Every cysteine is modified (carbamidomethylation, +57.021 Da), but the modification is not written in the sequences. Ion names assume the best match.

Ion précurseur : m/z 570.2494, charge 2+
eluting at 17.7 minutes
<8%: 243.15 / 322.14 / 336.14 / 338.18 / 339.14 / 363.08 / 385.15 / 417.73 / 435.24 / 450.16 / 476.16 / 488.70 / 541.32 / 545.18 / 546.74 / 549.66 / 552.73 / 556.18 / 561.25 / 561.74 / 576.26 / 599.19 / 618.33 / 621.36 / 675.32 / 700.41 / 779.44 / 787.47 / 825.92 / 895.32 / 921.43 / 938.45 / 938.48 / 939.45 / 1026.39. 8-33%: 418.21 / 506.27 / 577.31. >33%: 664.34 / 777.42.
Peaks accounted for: 435.24 y3 +PYR; 506.27 y4 +A; 577.31 y5 +A; 664.34 y6 +S; 777.42 y7 +I; 363.08 b2 +[+42.0106]-CC; 476.16 b3 +I; 418.21 y3-NH3; 545.18 b4-H2O; 561.25 p-H2O²⁺; 561.74 p-NH3²⁺
Plausible peptides: {"[+42.0106]-CCISAAPYR": 0.90}
Molecular formula: C47H74N14O15S2; Calculated monoisotopic mass: 1138.4900 Da; Precursor error: -5.0 ppm; Organism: Homo sapiens; Order not shown by the fragments: C1-C2, P7-R9

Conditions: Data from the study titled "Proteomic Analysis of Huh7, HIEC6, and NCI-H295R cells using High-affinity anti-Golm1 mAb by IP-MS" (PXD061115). The material is from Homo sapiens. Conditions of this sample: strain: HIEC-6; treatment: control IgG pull-down; extract: immunoprecipitation. Digest: trypsin. Measurements were performed with Bruker Daltonics timsTOF series as the instrument.